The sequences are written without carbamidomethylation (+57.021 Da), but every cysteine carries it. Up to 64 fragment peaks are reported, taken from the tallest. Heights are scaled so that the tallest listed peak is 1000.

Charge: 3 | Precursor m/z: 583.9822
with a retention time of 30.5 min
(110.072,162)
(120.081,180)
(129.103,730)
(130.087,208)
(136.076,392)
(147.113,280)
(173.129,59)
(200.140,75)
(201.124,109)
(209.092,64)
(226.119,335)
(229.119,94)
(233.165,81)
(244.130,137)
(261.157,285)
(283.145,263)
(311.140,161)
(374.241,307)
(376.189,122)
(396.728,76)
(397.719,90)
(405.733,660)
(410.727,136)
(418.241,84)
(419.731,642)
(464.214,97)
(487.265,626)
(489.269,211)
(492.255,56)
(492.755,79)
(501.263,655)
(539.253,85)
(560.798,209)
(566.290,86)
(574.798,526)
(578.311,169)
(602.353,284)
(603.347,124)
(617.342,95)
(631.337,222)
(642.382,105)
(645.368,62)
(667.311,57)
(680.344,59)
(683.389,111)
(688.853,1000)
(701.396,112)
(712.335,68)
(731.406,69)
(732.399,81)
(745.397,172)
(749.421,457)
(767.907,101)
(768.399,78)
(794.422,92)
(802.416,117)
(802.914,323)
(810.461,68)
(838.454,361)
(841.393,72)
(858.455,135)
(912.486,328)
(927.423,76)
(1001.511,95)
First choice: SKDRITHYFIDLNK, 99%
Elemental formula: C79H124N22O23 | Explained intensity: 76% | Cleavages seen: 10 of 13 | Precursor neutral mass: 1748.925 Da
Labelled peaks: 110.072 -> Imm-H, 120.081 -> Imm-F, 129.103 -> y1-H2O, 130.087 -> y1-NH3, 136.076 -> Imm-Y, 147.113 -> y1, 201.124 -> internal ID-CO, 229.119 -> internal ID, 244.130 -> internal KD, 261.157 -> y2, 283.145 -> internal YF-CO, 311.140 -> internal YF, 374.241 -> y3, 376.189 -> internal FID, 410.727 -> b7-H2O++, 419.731 -> b7++, 487.265 -> b4, 489.269 -> y4, 492.255 -> b8-H2O++, 501.263 -> b8++, 539.253 -> internal YFID, 566.290 -> b9-NH3++, 574.798 -> b9++, 578.311 -> precursor-NH3+++, 602.353 -> y5, 631.337 -> b10++, 680.344 -> b11-NH3++, 683.389 -> b6-H2O, 688.853 -> b11++, 701.396 -> b6, 731.406 -> y6-H2O, 732.399 -> y6-NH3, 745.397 -> b12++, 749.421 -> y6, 767.907 -> y12++, 802.416 -> b13++, 810.461 -> a7, 838.454 -> b7, 912.486 -> y7, 1001.511 -> b8

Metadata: Organism of origin: Homo sapiens. Digestion protease: trypsin. Fragmentation was done with HCD.